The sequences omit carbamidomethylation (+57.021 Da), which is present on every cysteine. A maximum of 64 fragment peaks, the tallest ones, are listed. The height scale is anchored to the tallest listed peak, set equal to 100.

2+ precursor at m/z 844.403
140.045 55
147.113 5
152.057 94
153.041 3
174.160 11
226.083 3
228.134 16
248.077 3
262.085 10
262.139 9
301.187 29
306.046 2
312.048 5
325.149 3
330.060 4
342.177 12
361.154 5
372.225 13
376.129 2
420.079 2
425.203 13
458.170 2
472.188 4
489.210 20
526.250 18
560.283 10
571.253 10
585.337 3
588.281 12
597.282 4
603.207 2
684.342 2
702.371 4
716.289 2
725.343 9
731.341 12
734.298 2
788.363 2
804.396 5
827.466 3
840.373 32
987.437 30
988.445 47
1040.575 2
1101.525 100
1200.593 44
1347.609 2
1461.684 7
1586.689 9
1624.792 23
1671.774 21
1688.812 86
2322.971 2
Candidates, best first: {"LNNM[Oxidation]VLFDQATYDK": 0.99}
PTMs: oxidation on M4
Elemental formula: C74H114N18O25S
Theoretical neutral mass: 1686.7923 Da
Bond coverage: 12 of 13
Protein match: Small ribosomal subunit protein eS25 (rps-25, P52821)
Species: Caenorhabditis elegans
Observed mass: 1686.791 Da
Order not shown by the fragments: L1-N2
Peaks accounted for: 147.113 -> y1; 228.134 -> b2; 262.139 -> y2; 325.149 -> b3-NH3; 342.177 -> b3; 361.154 -> int(NM[Oxidation]V); 376.129 -> int(NNM[Oxidation]); 425.203 -> y3; 472.188 -> b4-NH3; 489.210 -> b4; 526.250 -> y4; 560.283 -> a5; 571.253 -> b5-NH3; 588.281 -> b5; 597.282 -> y5; 684.342 -> b6-NH3; 725.343 -> y6; 840.373 -> y7; 987.437 -> y8

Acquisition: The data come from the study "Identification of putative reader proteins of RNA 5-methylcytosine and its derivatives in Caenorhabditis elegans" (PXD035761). The sample was prepared from Caenorhabditis elegans. Sample details: material: whole worm lysate, RNA bait pulldown; time: gravid adult; medium: NGM plates with E. coli HB101. Peptides were generated by digestion with trypsin. Measurements were performed with Q Exactive as the instrument. Peaks come from MaxQuant's processed lists, in which most multiply charged fragments are given as 1+.